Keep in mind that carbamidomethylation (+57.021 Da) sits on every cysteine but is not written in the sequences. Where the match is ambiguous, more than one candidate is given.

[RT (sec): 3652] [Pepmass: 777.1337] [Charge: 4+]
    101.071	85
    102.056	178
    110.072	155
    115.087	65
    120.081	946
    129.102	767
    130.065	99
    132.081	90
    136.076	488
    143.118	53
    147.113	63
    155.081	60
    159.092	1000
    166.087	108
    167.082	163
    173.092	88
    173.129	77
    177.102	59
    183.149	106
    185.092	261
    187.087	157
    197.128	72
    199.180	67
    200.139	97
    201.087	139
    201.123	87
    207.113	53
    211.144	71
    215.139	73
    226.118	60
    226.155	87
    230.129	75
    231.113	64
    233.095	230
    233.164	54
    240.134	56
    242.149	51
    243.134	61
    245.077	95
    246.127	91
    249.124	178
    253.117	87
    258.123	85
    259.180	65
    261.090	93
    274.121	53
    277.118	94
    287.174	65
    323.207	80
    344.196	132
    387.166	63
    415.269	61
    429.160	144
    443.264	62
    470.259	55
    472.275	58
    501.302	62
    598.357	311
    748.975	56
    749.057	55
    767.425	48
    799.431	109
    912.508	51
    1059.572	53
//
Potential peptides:
#1 EMWAEFEDEIEAKPLLDFISNPPKEK 90%
PTMs: none | Chemical formula: C142H213N31O45S | Precursor mass error: +0.1 ppm | Intensity explained: 48% | Backbone bonds with an ion: 7 of 25 | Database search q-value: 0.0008 | Observed mass: 3104.506 Da
Marked peaks:
102.056,a1
120.081,immonium F
129.102,y1-H2O
147.113,y1
159.092,immonium W
233.095,a2
242.149,y4-H2O++
261.090,b2
323.207,PPK internal
387.166,WAE internal
429.160,b3-H2O
501.302,y4
598.357,y5
799.431,y7
912.508,y8
1059.572,y9

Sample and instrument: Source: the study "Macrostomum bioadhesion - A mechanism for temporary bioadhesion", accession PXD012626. Taxonomy: Macrostomum lignano. Sample details: strain: DV1. Digestion enzyme: trypsin. The fragmentation method was HCD, and the measurements were made on Q Exactive.